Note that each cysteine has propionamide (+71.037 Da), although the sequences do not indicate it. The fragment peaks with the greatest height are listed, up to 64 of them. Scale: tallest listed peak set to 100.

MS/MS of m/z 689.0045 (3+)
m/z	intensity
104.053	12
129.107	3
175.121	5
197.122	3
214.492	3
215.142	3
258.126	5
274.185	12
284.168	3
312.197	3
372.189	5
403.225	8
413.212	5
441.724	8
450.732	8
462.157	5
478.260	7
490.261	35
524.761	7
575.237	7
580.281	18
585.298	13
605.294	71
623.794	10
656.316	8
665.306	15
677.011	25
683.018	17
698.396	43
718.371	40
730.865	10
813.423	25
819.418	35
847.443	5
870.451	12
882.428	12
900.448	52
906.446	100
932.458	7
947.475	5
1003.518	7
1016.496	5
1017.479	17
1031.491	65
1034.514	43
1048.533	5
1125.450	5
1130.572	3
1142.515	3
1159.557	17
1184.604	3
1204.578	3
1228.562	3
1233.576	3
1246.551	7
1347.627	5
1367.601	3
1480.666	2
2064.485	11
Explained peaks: {"906.446": "y8", "605.294": "y5", "1031.491": "b9", "900.448": "b8", "698.396": "b6", "1034.514": "y9", "718.371": "y6", "819.418": "y7", "490.261": "y4", "813.423": "b7", "580.281": "b10^2", "1159.557": "b10", "1017.479": "y9-NH3", "665.306": "b12-H2O^2", "104.053": "immonium M", "274.185": "y2", "882.428": "b8-H2O", "623.794": "b11^2", "730.865": "b13^2", "403.225": "y3", "441.724": "b8-H2O^2", "450.732": "b8^2", "932.458": "y16^2", "175.121": "y1", "1016.496": "y9-H2O", "1347.627": "b12", "1142.515": "b10-NH3", "1228.562": "b11-H2O", "1367.601": "y12", "1480.666": "y13"}
Plausible peptides:
1) NSQRVIDSMQSTLDSEVR [0.99]
PTMs: none
Molecular formula: C82H141N27O33S
Monoisotopic mass: 2063.9906 Da
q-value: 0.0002
Stretches of unproven order: N1-S2, Q3-V5

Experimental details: The analysed material came from Dicentrarchus labrax. Sample details: run type: pooled QC. The protease here was trypsin. MS instrument: TripleTOF 5600.